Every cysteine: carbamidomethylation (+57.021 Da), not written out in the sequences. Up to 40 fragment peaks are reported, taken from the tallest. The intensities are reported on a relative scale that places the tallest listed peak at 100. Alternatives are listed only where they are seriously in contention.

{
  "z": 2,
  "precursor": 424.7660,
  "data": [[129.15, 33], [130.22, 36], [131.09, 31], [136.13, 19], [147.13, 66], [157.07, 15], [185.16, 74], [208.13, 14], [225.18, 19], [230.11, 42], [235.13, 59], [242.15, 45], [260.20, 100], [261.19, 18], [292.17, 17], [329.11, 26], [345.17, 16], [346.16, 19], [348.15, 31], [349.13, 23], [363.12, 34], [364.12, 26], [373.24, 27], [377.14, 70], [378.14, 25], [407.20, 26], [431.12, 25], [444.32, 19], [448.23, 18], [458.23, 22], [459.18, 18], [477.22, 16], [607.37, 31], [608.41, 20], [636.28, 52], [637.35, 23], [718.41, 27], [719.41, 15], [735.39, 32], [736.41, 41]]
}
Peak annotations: 147.13 -> y_1 +K, 260.20 -> y_2 +L, 373.24 -> y_3 +I, 444.32 -> y_4 +A, 607.37 -> y_5 +Y, 735.39 -> y_6 +Q, 242.15 -> b_2 +IQ, 129.15 -> y_1-H2O, 718.41 -> y_6-NH3, 225.18 -> b_2-NH3, 458.23 -> b_4-H2O, 377.14 -> a_3, 448.23 -> a_4, 136.13 -> Y immonium, 719.41 -> y_6-NH3 13C
Proposed peptides:
1) IQYAILK [almost certain]
Formula: C41H69N9O10; Intensity explained: 43%; Cleavages seen: 6 of 6; Protein match: Circadian clock oscillator protein KaiC (kaiC, Q10Y24); Protein positions: 130-136; Order not shown by the fragments: none

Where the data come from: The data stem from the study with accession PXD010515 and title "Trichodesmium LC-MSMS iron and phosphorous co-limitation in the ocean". Source organism: Trichodesmium erythraeum IMS101. Recorded for this sample: strain: IMS101. The enzyme used for digestion was trypsin. The experiment used Orbitrap Fusion as its mass spectrometer. Fragments were measured at unit resolution, so match them within 0.5 m/z.